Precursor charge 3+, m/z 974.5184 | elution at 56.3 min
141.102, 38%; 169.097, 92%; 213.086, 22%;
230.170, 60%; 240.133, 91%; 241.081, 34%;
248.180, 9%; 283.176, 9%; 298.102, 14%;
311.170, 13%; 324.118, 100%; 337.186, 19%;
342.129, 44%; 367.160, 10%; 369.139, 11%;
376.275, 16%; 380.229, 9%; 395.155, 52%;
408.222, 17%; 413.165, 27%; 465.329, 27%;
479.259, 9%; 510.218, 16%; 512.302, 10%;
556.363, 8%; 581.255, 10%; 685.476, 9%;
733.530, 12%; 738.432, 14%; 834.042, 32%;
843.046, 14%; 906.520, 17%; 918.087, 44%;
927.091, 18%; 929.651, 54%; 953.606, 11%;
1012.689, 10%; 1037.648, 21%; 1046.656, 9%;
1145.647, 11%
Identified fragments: 376.275 (y1 +K[+229.1629]), 733.530 (y2 +K[+229.1629]), 929.651 (y4 +PV), 465.329 (y4 2+), 1012.689 (y5-H3PO4), 685.476 (y6-H3PO4 2+), 834.042 (y9-H3PO4 2+), 918.087 (y11-H3PO4 2+), 953.606 (y12-H3PO4 2+), 1037.648 (y14-H3PO4 2+), 241.081 (b2-H3PO4), 342.129 (b3-H3PO4), 413.165 (b4-H3PO4), 510.218 (b5-H3PO4), 581.255 (b6-H3PO4), 240.133 (int(APA)), 311.170 (int(APAA)), 337.186 (int(PAAP)), 408.222 (int(PAAPA)), 479.259 (int(PAAPAA)), 230.170 (whole tag)
What it could be:
- [+42.0106]-S[+79.9663]ETAPAAPAAPAPAEK[+229.1629]T[+79.9663]PVK[+229.1629]K[+229.1629] - 0.55
- [+42.0106]-SET[+79.9663]APAAPAAPAPAEK[+229.1629]T[+79.9663]PVK[+229.1629]K[+229.1629] - 0.40
Neutral mass: 2920.533 Da

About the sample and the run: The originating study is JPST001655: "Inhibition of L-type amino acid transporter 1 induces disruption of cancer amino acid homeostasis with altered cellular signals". The biological source of the sample is Homo sapiens. Protease for the digest: trypsin. The mass spectrometer was Q Exactive.